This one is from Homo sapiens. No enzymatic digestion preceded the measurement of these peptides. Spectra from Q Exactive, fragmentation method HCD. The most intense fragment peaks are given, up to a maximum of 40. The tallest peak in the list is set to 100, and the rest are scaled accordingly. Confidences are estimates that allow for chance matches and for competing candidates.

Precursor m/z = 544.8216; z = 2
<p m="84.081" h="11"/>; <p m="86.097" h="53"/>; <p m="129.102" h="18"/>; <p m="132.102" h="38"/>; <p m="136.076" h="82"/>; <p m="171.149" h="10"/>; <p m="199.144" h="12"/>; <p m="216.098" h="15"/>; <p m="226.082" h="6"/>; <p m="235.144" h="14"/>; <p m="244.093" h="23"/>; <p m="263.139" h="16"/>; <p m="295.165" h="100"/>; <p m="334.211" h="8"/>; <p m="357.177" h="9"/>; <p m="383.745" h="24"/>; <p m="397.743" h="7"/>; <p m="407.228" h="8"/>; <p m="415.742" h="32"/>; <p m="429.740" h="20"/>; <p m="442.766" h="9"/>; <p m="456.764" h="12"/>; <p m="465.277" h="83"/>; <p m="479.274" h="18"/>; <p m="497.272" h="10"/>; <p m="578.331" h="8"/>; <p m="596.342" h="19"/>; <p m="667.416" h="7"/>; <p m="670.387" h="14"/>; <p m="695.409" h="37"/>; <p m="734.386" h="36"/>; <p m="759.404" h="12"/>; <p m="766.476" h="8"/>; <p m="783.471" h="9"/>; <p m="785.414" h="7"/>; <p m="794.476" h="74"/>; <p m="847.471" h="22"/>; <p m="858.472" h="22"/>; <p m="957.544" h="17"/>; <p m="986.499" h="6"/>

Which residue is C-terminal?
L/I, leucine or isoleucine.

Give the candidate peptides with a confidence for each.
#1 [Gln->pyro-Glu]-QEKKVVVYL, 0.99

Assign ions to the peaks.
84.081: imm(K-NH3)
86.097: imm(L/I)
132.102: y(1)+
136.076: imm(Y)
171.149: VV-CO internal
199.144: VV internal
235.144: VY-CO internal
263.139: VY internal
295.165: y(2)+
397.743: b(7)++
479.274: b(8)++
497.272: b(4)+
578.331: b(5)-H2O+
596.342: b(5)+
667.416: a(6)+
695.409: b(6)+
794.476: b(7)+
957.544: b(8)+

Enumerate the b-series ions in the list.
b4, b5, b6, b7 and b8.